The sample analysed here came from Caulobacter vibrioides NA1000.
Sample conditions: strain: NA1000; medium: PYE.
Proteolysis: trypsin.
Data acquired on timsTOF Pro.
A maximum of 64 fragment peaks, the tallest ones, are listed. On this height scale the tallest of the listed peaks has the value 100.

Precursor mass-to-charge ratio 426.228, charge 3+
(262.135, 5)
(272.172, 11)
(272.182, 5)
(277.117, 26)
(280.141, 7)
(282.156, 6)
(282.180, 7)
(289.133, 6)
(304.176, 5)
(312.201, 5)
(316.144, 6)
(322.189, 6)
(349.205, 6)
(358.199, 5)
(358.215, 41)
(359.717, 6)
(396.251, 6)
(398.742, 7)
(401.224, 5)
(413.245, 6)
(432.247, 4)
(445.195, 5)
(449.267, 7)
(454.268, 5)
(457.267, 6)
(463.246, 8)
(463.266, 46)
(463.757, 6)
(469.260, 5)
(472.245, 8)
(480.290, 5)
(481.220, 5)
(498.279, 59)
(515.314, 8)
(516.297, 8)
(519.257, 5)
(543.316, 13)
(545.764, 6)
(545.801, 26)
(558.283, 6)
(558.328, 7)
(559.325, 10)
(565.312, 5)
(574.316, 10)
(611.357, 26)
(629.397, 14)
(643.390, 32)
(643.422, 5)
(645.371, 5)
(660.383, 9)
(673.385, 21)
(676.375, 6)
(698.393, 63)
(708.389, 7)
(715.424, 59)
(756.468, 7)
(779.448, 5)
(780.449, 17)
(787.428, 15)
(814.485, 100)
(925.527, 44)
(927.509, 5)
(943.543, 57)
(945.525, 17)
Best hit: EGFEVSISRPR
Estimated probability: 0.99
Bonds covered: 7 of 10
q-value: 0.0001
From protein: Large ribosomal subunit assembly factor BipA (bipA, A0A0H3C6J8)
Residues: 382-392
Protein's organism: Caulobacter vibrioides
Measured neutral mass: 1275.662 Da
Order taken from the database: S6-I7, S8-R9, P10-R11
Annotation:
  272.172 y2 +PR
  515.314 y4 +SR
  715.424 y6 +SI
  358.215 y6++
  814.485 y7 +V
  943.543 y8 +E
  545.801 y9++ +F
  574.316 y10++ +G
  498.279 y4-NH3
  611.357 y5-NH3
  698.393 y6-NH3
  349.205 y6-H2O++
  398.742 y7-H2O++
  925.527 y8-H2O
  463.266 y8-H2O++
  463.757 y8-NH3++
  565.312 y10-H2O++
  277.117 FE internal